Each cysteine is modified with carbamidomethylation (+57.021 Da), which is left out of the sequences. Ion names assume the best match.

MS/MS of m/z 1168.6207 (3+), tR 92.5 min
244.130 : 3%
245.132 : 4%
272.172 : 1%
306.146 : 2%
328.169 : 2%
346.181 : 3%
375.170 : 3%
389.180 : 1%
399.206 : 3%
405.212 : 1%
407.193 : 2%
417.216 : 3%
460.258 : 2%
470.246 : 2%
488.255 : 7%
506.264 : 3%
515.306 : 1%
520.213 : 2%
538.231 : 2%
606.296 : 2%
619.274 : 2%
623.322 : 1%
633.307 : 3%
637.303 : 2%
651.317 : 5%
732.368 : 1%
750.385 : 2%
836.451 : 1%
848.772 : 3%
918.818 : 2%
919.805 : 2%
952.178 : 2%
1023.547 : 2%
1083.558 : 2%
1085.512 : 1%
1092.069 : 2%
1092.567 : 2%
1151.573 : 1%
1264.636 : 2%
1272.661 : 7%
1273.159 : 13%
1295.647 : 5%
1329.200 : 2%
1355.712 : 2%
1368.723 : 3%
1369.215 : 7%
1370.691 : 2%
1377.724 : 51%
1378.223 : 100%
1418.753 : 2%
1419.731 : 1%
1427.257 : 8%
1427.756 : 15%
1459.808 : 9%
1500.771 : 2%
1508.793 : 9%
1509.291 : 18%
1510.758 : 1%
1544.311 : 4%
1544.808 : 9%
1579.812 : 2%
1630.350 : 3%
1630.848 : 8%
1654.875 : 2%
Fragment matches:
- y24++ isotope, 1378.223
- y24++, 1377.724
- y26++ isotope, 1509.291
- y25++ isotope, 1427.756
- y22++ isotope, 1273.159
- y27++ isotope, 1544.808
- y13, 1459.808
- y26++, 1508.793
- y29++ isotope, 1630.848
- y25++, 1427.257
- y22++, 1272.661
- b5, 488.255
- y24-NH3++, 1369.215
- b6, 651.317
- y27++, 1544.311
- b2, 245.132
- b6-H2O, 633.307
- internal-TAA, 244.130
- b4-H2O, 399.206
- y29++, 1630.350
- b3, 346.181
- y24-H2O++, 1368.723
- b4, 417.216
- b3-H2O, 328.169
- y28++, 1579.812
- y19++ isotope, 1092.567
- b7, 750.385
- y23++, 1329.200
- internal-TAAY, 407.193
- y19-NH3++, 1083.558
- b5-H2O, 470.246
- y18++, 1023.547
- a5, 460.258
- y25-NH3++, 1418.753
- y15-NH3, 1654.875
- y19++, 1092.069
- internal-AAY, 306.146
- b7-H2O, 732.368
- y4, 515.306
- y15++, 836.451
- a6, 623.322
- internal-AAYV, 405.212
Peptide: MITAAYVPLPTYHNLFPDSMTATQLLVPSRR
Confidence: highly likely, 90%
Precursor mass error: +8.5 ppm
Cleavages seen: 13 of 30
Protein match: RNA-binding protein 39 (RBM39, Q14498)
Location: 500-530
Taxon: Homo sapiens
Residues the ladder does not order: M1-I2, P10-Y12, N14-F16, P17-D18, S19-V27, P28-R31

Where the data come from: The sample was sourced from Homo sapiens. Sample details: material: anti-Flag immunoprecipitate from whole-cell lysate; extract: Flag affinity pull-down, SDS-PAGE gel bands. Digested with trypsin. Spectra were recorded on Q Exactive HF using HCD fragmentation.